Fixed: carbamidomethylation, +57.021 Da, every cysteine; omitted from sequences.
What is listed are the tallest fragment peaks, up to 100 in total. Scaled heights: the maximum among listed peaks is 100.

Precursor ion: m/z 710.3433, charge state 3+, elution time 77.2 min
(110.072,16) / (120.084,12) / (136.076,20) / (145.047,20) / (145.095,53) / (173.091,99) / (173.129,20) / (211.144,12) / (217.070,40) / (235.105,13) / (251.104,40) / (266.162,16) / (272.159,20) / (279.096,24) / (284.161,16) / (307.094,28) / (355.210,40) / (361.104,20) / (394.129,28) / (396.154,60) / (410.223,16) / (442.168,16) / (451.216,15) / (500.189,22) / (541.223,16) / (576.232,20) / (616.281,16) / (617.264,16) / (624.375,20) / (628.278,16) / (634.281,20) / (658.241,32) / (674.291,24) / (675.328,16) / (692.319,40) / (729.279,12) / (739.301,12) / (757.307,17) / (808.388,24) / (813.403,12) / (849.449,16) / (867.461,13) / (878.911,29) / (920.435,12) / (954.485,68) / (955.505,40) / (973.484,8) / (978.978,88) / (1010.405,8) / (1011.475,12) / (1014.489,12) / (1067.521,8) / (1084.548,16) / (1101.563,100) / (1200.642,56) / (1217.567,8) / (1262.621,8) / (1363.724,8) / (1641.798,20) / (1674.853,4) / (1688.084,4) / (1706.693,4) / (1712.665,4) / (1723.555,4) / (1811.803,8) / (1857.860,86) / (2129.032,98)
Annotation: 355.21 = y3; 624.38 = y6; 867.46 = y8; 954.49 = y9; 1101.56 = y10; 1200.64 = y11; 1363.72 = y12; 1641.80 = y14; 878.91 = y15^2+; 1857.86 = y16; 978.98 = y17^2+; 1014.49 = y18^2+; 173.09 = b2; 272.16 = b3; 266.16 = y2-18; 849.45 = y8-18; 1084.55 = y10-17; 920.44 = y16-18^2+; 145.10 = a2; 235.11 = FS internal; 251.10 = DY-28 internal; 279.10 = DY internal; 110.07 = imm. H; 136.08 = imm. Y
Hits: {"TAVTDYDYVFSENGLVAHK": 0.99}
Chemical formula: C96H141N23O32; Share of listed intensity explained: 51%; Cleavages seen: 12 of 18; Order not shown by the fragments: Y6-D7, E12-N13, G14-V16, A17-K19

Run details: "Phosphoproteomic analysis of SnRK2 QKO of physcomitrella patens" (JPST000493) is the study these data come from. Conditions of this sample: organism: Physcomitrella patens. The proteins had been digested by trypsin. Instrument = TripleTOF 5600.